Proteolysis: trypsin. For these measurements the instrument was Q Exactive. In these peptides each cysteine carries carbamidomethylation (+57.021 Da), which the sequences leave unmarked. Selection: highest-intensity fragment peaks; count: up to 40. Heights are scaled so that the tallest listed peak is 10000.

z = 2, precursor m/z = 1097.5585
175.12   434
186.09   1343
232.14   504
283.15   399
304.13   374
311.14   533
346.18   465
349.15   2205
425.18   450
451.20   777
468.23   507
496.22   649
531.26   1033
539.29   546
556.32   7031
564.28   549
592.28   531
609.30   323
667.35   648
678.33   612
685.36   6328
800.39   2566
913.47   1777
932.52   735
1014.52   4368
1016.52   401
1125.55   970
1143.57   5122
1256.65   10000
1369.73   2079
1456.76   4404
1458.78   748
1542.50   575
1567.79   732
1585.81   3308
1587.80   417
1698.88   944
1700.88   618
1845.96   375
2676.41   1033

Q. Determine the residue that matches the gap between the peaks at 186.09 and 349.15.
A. Here the gap is 163.06, a match for tyrosine (Y) with its residue mass of 163.06.

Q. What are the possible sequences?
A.
- ANYFLESILETLDEPLNGR: secure, 99%

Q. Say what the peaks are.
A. 175.12 [y1], 232.14 [y2], 346.18 [y3], 556.32 [y5], 685.36 [y6], 800.39 [y7], 913.47 [y8], 1014.52 [y9], 1143.57 [y10], 1256.65 [y11], 1369.73 [y12], 1456.76 [y13], 1585.81 [y14], 1698.88 [y15], 1845.96 [y16], 186.09 [b2], 349.15 [b3], 496.22 [b4], 609.30 [b5], 539.29 [y5-NH3], 667.35 [y6-H2O], 1125.55 [y10-H2O], 1567.79 [y14-H2O], 592.28 [b5-NH3], 468.23 [a4], 283.15 [internal YF-CO], 311.14 [internal YF], 425.18 [internal NYF]

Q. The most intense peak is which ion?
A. Identity of m/z 1256.65: y11 - the last 11 residues (LETLDEPLNGR), charge 1+.

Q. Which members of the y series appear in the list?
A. y1, y2, y3, y5, y6, y7, y8, y9, y10, y11, y12, y13, y14, y15 and y16.

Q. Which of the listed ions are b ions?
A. b2, b3, b4 and b5.